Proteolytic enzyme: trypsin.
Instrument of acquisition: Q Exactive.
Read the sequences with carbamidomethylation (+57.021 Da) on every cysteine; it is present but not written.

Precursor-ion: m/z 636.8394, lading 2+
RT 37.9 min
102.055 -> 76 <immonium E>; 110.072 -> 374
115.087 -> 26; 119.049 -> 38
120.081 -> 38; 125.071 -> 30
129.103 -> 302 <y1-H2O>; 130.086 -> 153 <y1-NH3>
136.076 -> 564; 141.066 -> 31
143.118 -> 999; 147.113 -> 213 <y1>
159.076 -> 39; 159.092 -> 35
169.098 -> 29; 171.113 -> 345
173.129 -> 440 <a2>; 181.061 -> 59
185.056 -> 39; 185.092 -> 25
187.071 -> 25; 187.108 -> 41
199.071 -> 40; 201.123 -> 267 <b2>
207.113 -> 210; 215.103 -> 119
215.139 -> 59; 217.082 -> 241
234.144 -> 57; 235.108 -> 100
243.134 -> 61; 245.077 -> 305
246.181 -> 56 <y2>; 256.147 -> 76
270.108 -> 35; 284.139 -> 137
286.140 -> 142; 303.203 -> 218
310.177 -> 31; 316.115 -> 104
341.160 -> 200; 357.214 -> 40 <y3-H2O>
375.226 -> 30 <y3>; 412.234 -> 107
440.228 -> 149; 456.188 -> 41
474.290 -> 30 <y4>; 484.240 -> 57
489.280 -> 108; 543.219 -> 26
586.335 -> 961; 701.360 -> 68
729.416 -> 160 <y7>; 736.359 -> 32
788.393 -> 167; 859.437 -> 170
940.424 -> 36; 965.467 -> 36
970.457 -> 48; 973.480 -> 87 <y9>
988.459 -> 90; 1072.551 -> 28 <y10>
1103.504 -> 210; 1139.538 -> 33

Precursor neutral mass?
Mass (neutral) 1271.664 Da, computed as (m/z − 1.00728) × 2.

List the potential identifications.
SLVDEPSAVEVK
Conf.: 99%
Also possible: none in contention
Looks chimeric with: AVDEASDPWGVK, 2+, precursor 637.31. Ions: b2 171.113, b3 286.140, y3 303.203, y4 489.280, y5 586.335, y6 701.360, y7 788.393, y10 1103.504